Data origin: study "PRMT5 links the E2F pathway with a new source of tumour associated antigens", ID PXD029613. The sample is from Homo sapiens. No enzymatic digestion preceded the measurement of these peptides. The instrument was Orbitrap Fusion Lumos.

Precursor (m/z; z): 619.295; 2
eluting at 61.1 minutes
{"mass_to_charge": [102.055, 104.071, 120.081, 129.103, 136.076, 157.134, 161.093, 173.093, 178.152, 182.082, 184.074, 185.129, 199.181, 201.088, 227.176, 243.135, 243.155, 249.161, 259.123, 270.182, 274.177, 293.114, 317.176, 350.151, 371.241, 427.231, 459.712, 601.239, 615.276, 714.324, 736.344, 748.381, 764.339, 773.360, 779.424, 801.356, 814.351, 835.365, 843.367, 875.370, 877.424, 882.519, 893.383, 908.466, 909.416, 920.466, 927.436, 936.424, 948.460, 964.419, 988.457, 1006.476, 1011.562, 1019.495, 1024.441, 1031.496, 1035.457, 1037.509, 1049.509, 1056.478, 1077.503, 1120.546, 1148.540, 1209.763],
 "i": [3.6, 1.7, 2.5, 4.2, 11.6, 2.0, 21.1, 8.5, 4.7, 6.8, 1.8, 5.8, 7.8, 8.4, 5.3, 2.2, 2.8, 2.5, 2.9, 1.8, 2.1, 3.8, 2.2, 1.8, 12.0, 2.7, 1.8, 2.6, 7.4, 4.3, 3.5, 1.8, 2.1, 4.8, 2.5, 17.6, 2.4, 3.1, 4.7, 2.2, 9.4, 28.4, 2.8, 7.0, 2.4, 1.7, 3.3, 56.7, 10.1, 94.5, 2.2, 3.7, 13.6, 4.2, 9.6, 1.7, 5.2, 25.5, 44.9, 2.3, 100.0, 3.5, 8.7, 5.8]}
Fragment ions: b8 at 1077.503, b7 at 964.419, a7 at 936.424, a8 at 1049.509, y8 at 1037.509, y2 at 161.093, b6 at 801.356, imm Y at 136.076, b9 at 1148.540, a2 at 173.093, b2 at 201.088, b5 at 615.276, y7 at 908.466, LA internal at 185.129, a6 at 773.360, y8-H2O at 1019.495, imm E at 102.055, a9 at 1120.546, y6 at 779.424, y3 at 274.177, LA-CO internal at 157.134, WY internal at 350.151
Candidates:
- AEEERWYLAA (confidence 99%)
Modified residues: none | Molecular formula: C56H80N14O18 | Theoretical neutral mass: 1236.5775 Da | Bond coverage: 8 of 9 | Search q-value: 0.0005